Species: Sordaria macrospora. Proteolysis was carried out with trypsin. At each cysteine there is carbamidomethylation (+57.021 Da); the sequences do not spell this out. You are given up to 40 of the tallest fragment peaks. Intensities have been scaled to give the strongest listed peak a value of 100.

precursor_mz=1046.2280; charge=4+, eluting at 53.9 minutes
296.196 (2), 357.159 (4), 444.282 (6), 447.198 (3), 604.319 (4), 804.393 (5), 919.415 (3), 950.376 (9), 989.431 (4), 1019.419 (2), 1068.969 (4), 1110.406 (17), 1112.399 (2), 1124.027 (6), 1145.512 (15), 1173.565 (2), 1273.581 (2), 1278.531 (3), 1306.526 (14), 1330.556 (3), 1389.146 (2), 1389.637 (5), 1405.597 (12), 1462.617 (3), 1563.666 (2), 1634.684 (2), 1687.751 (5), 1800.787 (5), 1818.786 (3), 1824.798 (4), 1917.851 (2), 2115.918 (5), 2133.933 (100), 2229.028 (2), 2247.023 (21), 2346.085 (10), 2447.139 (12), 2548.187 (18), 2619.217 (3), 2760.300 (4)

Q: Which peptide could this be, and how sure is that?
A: SKEM[Oxidation]DDEVCPVVGTATTVLPPDHPSTEGAPEDAECPVTK - 99%

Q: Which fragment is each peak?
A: 296.20 (internal PVV) | 357.16 (internal VCP) | 444.28 (y4) | 447.20 (internal PPDH) | 604.32 (y5) | 804.39 (y7) | 919.42 (y8) | 950.38 (b8) | 1110.41 (b9) | 1124.03 (y21++) | 1145.51 (y10) | 1273.58 (y12) | 1278.53 (a11) | 1306.53 (b11) | 1389.15 (y27++) | 1389.64 (y27++ iso1) | 1405.60 (b12) | 1462.62 (b13) | 1563.67 (b14) | 1634.68 (b15) | 1687.75 (y16) | 1818.79 (b17-H2O) | 1824.80 (y17) | 1917.85 (b18-H2O) | 2115.92 (y20-H2O) | 2133.93 (y20) | 2229.03 (y21-H2O) | 2247.02 (y21) | 2346.09 (y22) | 2447.14 (y23) | 2548.19 (y24) | 2619.22 (y25)

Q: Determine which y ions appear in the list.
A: y4, y5, y7, y8, y10, y12, y16, y17, y20, y21, y22, y23, y24, y25 and y27.

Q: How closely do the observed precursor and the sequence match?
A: The theoretical m/z is 1046.2263, which gives an error of +1.6 ppm.